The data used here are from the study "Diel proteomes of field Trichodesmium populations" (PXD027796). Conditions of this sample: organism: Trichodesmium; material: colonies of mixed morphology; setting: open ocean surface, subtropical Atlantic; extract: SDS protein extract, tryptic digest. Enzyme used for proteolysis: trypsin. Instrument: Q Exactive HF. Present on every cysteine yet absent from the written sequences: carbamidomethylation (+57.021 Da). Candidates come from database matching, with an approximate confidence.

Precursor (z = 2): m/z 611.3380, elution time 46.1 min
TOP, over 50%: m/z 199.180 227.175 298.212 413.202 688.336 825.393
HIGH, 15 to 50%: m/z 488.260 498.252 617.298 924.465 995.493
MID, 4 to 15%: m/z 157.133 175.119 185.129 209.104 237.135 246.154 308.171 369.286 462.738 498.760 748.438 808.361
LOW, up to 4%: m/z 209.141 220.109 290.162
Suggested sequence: LIAVHAENQAR
Certainty: 99%
Modifications: none
Elemental formula: C52H88N18O16
Theoretical neutral mass: 1220.6626 Da
Share of listed intensity explained: 95%
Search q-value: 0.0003
Observed mass: 1220.661 Da
Order taken from the database: N8-Q9
Fragment annotation: {"157.133": "IA-CO internal", "175.119": "y1", "185.129": "IA internal", "199.180": "a2", "209.104": "HA internal", "209.141": "VH-CO internal", "227.175": "b2", "237.135": "VH internal", "246.154": "y2", "298.212": "b3", "308.171": "AVH internal", "413.202": "y7^2+", "462.738": "y8^2+", "488.260": "y4", "498.252": "y9^2+", "617.298": "y5", "688.336": "y6", "808.361": "y7-NH3", "825.393": "y7", "924.465": "y8", "995.493": "y9"}